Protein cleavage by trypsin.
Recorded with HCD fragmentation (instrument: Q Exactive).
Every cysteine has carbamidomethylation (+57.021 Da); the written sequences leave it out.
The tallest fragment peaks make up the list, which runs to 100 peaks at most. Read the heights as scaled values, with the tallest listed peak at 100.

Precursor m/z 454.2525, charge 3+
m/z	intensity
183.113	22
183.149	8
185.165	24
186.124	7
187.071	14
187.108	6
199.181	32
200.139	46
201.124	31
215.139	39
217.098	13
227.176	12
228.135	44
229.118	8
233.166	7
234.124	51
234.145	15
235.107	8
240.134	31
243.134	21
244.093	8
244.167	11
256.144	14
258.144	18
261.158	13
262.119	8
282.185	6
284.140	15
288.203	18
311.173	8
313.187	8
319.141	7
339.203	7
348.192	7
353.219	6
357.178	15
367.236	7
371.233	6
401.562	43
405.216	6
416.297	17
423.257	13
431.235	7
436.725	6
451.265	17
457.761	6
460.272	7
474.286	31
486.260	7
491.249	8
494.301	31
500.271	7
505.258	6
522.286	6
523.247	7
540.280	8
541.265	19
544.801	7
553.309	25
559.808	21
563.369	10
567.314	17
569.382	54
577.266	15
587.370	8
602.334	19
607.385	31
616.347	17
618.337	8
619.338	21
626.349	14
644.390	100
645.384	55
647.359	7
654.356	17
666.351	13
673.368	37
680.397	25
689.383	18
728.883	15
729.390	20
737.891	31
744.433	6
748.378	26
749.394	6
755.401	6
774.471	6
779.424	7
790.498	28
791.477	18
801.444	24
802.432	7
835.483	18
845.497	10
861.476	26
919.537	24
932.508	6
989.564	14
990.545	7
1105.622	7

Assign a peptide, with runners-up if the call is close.
GTPWEGGLFKLR (99%)

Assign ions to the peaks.
200.139  y3-NH3++
228.135  a3+
282.185  y4++
288.203  y2+
367.236  y6++
401.562  y10+++
416.297  y3+
451.265  y8-H2O++
460.272  y8++
544.801  y9-NH3++
553.309  y9++
563.369  y4+
790.498  y7+
919.537  y8+
1105.622  y9+